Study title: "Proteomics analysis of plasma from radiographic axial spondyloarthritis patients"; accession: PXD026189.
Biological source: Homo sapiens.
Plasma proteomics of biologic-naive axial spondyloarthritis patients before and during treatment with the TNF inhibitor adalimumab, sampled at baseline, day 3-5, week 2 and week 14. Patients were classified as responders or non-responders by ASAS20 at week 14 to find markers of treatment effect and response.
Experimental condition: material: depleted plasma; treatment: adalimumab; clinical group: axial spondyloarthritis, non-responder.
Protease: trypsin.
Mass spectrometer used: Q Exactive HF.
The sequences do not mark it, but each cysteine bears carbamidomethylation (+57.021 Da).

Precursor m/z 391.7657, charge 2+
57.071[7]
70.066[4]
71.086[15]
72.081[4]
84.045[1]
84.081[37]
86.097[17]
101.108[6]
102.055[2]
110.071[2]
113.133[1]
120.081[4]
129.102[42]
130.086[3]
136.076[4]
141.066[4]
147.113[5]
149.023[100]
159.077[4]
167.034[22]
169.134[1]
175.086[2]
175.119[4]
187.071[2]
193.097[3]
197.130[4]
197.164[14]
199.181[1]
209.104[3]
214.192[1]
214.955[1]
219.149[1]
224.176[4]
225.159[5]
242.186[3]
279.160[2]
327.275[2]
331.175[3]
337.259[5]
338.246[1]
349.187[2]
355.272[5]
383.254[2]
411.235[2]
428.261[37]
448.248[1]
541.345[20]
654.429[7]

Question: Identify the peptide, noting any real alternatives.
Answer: KLLPVGR
Probability: 95%
Close rivals: none

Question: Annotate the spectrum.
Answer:
* 70.07 = immonium P
* 72.08 = immonium V
* 84.08 = immonium K-NH3
* 86.10 = immonium L/I
* 101.11 = a1
* 175.12 = y1
* 214.19 = a2
* 224.18 = b2-H2O
* 225.16 = b2-NH3
* 242.19 = b2
* 327.28 = a3
* 337.26 = b3-H2O
* 338.25 = b3-NH3
* 355.27 = b3
* 383.25 = parent-NH3 2+
* 411.24 = y4-NH3
* 428.26 = y4
* 541.35 = y5
* 654.43 = y6

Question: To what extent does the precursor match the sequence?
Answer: The theoretical value, m/z 391.7660, yields a relative error of -0.7 ppm.